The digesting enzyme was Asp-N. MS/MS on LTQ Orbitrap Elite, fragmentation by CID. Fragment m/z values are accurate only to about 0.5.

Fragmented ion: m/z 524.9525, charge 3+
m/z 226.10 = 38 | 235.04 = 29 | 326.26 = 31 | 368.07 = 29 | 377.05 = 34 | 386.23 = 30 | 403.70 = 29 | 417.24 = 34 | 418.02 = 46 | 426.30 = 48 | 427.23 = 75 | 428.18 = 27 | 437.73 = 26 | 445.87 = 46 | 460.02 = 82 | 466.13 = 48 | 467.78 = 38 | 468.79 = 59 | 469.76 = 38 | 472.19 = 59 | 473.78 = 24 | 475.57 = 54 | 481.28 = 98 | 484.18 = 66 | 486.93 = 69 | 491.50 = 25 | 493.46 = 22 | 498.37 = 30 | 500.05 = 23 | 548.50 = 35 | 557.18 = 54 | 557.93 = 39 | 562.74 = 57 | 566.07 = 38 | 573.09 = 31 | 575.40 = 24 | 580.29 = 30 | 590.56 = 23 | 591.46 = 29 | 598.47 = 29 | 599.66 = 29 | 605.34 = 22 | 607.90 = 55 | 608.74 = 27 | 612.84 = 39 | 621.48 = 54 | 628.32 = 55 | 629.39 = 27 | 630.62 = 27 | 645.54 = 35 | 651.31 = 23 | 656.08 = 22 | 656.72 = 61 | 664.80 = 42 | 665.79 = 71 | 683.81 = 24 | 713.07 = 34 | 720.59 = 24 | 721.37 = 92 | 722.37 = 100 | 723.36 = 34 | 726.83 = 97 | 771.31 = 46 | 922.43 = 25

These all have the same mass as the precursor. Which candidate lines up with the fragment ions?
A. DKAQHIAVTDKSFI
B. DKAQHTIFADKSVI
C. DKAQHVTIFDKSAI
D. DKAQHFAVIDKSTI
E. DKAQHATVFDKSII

Option E: DKAQHATVFDKSII. Count of matched b and y ions: 5 for A, 7 for B, 6 for C, 5 for D and 17 for E.

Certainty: 0.99
Identified fragments: {"y5": 575.40, "y6": 722.37, "y8": 922.43, "y10(2+)": 566.07, "y12(2+)": 665.79, "y13(3+)": 486.93, "b5": 580.29, "b6": 651.31, "b6(2+)": 326.26, "b7(2+)": 377.05, "b8(2+)": 426.30, "b9(2+)": 500.05, "b10(2+)": 557.18, "b11(2+)": 621.48, "b12(2+)": 664.80, "b13(2+)": 721.37, "y6 M+1": 723.36}